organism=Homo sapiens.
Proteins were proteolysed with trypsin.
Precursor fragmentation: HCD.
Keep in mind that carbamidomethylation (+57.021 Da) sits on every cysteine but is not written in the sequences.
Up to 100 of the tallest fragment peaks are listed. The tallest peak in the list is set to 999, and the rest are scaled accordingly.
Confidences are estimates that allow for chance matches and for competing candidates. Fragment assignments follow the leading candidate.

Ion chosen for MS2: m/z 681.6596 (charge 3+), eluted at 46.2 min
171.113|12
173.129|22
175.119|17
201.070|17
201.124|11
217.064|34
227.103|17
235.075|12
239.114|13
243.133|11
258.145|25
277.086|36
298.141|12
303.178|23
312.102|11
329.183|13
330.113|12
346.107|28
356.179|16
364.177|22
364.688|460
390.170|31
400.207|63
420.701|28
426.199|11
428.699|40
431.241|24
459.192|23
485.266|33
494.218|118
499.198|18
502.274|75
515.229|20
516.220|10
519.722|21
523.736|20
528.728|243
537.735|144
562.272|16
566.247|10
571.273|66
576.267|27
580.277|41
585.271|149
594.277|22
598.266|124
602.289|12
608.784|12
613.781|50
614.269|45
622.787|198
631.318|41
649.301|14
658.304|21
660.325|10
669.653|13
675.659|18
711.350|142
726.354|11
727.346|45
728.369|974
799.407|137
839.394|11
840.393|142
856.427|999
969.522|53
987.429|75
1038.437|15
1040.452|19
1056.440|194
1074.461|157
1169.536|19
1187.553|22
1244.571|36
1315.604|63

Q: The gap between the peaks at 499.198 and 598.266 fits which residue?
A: The gap equals 99.068 and corresponds to valine (V), which has a residue mass of 99.068.

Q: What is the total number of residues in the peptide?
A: 18 residues in total.

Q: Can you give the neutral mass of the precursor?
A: The neutral mass is 2041.957 Da, from (m/z − 1.00728) × 3.

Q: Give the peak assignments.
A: 175.119 y1 | 303.178 y2 | 431.241 y3 | 502.274 y4 | 631.318 y5 | 728.369 y6 | 364.688 y6++ | 799.407 y7 | 400.207 y7++ | 856.427 y8 | 969.522 y9 | 602.289 y11++ | 239.114 b2 | 499.198 b4 | 598.266 b5 | 711.350 b6 | 356.179 b6++ | 840.393 b7 | 420.701 b7++ | 987.429 b8 | 494.218 b8++ | 1074.461 b9 | 537.735 b9++ | 1187.553 b10 | 594.277 b10++ | 1244.571 b11 | 622.787 b11++ | 1315.604 b12 | 658.304 b12++ | 839.394 y8-NH3 | 528.728 b9-H2O++ | 1169.536 b10-H2O | 585.271 b10-H2O++ | 613.781 b11-H2O++ | 649.301 b12-H2O++ | 660.325 parent-CH4SO+++ | 675.659 parent-H2O+++ | 171.113 int IG | 173.129 int SI-CO | 201.124 int SI | 217.064 int M[Oxidation]S-H2O | 227.103 int PE | 235.075 int M[Oxidation]S | 243.133 int LE | 258.145 int SIG | 277.086 int EM[Oxidation] | 298.141 int APE | 329.183 int SIGA | 390.170 int LEM[Oxidation] | 426.199 int PEAQ

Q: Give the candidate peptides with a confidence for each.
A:
- HTEMVLEM[Oxidation]SIGAPEAQQR	99%

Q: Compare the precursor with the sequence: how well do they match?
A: The m/z calculates to 681.6593, so the error is +0.4 ppm.

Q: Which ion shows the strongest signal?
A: m/z 856.427 is identified as y8, representing the last 8 residues (GAPEAQQR), charge 1+.